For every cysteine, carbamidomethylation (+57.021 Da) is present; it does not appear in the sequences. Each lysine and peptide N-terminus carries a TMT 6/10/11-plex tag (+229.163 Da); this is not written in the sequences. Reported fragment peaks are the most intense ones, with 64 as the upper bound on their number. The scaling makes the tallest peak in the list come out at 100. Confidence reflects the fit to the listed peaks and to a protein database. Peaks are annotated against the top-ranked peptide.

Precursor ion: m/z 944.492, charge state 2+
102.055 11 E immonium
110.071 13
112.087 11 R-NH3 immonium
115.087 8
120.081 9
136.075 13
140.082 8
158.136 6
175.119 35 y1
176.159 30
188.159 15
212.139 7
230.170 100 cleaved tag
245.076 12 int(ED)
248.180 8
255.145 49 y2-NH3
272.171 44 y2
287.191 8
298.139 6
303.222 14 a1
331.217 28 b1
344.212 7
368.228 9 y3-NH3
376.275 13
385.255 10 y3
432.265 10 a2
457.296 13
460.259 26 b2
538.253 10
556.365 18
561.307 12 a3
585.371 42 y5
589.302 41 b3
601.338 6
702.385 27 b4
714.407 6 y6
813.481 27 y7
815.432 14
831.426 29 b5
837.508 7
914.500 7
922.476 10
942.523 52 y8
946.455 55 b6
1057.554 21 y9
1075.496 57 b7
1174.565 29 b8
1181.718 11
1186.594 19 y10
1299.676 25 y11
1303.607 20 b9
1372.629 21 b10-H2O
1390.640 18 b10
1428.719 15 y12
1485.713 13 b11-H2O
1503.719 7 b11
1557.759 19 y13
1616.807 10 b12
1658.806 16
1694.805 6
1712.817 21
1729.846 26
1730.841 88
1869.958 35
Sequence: TEELEDEVESLLPR (99%)
Calculated mass: 1886.9676 Da
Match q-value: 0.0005
Source protein: BTB domain-containing protein (NEMVEDRAFT_v1g202512, A7RUX6)
Species: Nematostella vectensis
Observed mass: 1886.969 Da

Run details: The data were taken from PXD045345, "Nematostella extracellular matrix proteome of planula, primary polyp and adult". The sample was taken from Nematostella vectensis. Conditions of this sample: material: decellularized mesoglea (extracellular matrix). Peptides were produced with trypsin as the protease. Acquisition instrument: Q Exactive.